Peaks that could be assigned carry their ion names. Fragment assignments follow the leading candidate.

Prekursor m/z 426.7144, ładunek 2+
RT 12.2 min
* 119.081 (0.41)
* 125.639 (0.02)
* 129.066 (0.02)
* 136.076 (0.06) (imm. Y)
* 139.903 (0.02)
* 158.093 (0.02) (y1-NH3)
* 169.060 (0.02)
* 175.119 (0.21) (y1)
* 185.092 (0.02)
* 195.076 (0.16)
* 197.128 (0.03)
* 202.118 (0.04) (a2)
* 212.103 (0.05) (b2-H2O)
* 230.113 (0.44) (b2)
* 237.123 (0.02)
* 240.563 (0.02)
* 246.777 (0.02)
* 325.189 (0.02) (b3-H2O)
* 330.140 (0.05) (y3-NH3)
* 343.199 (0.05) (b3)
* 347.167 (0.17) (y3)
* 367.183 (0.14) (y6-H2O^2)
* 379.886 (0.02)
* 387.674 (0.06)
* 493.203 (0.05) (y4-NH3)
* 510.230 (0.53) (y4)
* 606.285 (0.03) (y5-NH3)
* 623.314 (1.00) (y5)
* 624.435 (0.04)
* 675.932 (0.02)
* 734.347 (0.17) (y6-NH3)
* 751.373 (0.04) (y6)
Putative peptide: TQLYGDR 0.99
Modified residues: none
Elemental formula: C36H57N11O13
Error: +0.6 ppm
Matched intensity: 77%
Bond coverage: 5 of 6
Source protein: Pyruvate:ferredoxin oxidoreductase (nifJ, A0A4P9C5U9)
Organism: Eubacterium maltosivorans
Observed mass: 851.414 Da
Specificity: one end was not made by the enzyme
Residues whose order the peaks leave open: G5-D6

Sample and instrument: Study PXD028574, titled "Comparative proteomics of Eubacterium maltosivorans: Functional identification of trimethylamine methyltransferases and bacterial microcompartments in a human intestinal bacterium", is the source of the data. Taxonomy: Eubacterium maltosivorans. The sample: material: cells; medium: basal medium with 2.5 g/L peptone and 2.5 g/L yeast extract; treatment: carnitine; dose: 20 mM; time: late exponential phase. Enzyme: trypsin. The fragmentation method was HCD, and the measurements were made on Orbitrap Exploris 480.